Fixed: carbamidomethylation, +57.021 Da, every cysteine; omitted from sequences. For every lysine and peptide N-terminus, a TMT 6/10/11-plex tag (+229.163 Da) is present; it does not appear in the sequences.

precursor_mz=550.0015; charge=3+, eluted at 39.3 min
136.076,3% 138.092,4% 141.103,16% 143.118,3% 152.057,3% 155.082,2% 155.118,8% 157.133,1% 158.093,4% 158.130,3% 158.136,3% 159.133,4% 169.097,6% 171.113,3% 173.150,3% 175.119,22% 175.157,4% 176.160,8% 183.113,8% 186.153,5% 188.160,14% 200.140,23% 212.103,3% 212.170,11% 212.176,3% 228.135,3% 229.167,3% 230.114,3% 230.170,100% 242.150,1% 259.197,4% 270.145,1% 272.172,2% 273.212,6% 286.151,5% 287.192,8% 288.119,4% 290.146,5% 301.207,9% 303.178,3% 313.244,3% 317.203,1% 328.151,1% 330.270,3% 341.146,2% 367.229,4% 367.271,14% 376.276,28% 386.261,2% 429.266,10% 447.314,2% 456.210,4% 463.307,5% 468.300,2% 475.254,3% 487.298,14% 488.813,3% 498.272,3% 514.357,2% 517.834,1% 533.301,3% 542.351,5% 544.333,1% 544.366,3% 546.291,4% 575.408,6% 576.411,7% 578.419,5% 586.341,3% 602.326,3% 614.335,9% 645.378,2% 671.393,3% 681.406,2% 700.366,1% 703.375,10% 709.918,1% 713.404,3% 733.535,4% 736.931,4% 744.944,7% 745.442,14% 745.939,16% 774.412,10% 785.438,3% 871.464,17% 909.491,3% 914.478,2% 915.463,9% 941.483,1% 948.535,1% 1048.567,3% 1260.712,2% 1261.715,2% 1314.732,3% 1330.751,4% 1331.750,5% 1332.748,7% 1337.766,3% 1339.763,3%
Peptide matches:
1. GPTEVSDKK [0.90]
Mods: only the fixed ones | Formula: C64[13C]12H129N14[15N]3O22 | Calculated mass: 1646.9812 Da | Error: +0.9 ppm | Explained intensity: 30% | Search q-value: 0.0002 | Taxon: Mus musculus
Annotated peaks: cleaved tag = 230.170, a1 = 259.197, b1 = 287.192, y2 2+ = 367.271, y1 = 376.276, y4 2+ = 468.300, y5 2+ = 517.834, a4 = 586.341, b4 = 614.335, y8 2+ = 681.406, b5 = 713.404, y2 = 733.535, b7 = 915.463

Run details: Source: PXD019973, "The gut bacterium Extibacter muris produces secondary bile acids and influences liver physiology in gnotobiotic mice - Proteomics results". The sample originates from Mus musculus. Protein cleavage by trypsin. The data come from Q Exactive HF.